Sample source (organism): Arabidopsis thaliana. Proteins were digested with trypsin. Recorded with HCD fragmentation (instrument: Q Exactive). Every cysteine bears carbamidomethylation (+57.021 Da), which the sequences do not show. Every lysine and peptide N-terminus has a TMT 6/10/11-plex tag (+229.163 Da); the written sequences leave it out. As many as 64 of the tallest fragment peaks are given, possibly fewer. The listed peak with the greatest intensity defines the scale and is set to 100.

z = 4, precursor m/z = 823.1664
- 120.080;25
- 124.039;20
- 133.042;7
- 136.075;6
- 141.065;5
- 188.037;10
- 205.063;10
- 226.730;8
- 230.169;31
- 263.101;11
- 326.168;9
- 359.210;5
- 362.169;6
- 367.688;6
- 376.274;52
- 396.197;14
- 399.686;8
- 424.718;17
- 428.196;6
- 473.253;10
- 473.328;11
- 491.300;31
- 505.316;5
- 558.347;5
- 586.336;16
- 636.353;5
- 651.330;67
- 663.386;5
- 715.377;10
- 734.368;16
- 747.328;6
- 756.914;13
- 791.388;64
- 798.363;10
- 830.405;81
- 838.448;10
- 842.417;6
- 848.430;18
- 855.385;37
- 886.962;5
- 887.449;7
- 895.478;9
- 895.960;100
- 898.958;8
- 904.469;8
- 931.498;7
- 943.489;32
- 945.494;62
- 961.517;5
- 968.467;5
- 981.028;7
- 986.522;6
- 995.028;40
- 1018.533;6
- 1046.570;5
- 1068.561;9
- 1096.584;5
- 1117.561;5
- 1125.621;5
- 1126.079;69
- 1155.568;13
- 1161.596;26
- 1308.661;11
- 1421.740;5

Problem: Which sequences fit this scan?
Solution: ENIEDLPDKYDVVFDAIGM(ox)CDK
Confidence: very high, 99%
Lower-ranked matches: none

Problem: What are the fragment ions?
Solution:
y(1): 376.274
y(2): 491.300
y(3): 651.330
y(3)++: 326.168
y(4): 798.363
y(4)++: 399.686
y(5): 855.385
y(5)++: 428.196
y(6): 968.467
b(1): 359.210
b(2): 473.253
b(3): 586.336
b(4): 715.377
b(5): 830.405
b(6): 943.489
b(8): 1155.568
b(9)++: 756.914
b(10)++: 838.448
b(11)++: 895.960
b(12)++: 945.494
b(13)++: 995.028
b(14)++: 1068.561
b(15)++: 1126.079
b(16)++: 1161.596
y(4)-CH4SO: 734.368
y(4)-CH4SO++: 367.688
y(5)-CH4SO: 791.388
y(5)-CH4SO++: 396.197
y(6)-CH4SO: 904.469
b(11)-H2O++: 886.962
b(11)-NH3++: 887.449
b(13)-NH3++: 986.522
b(15)-NH3++: 1117.561
a(3): 558.347
internal-GM(ox): 205.063
internal-FD: 263.101
internal-VFD: 362.169
internal-DKY: 636.353
internal-PDKYD: 848.430
Imm-F: 120.080
Imm-C(cam): 133.042
Imm-Y: 136.075
intact tag: 230.169

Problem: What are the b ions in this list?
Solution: b1, b2, b3, b4, b5, b6, b8, b9, b10, b11, b12, b13, b14, b15 and b16.

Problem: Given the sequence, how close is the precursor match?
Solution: We calculate m/z 823.1698, so the error is -4.2 ppm.

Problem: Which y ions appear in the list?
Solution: y1, y2, y3, y4, y5 and y6.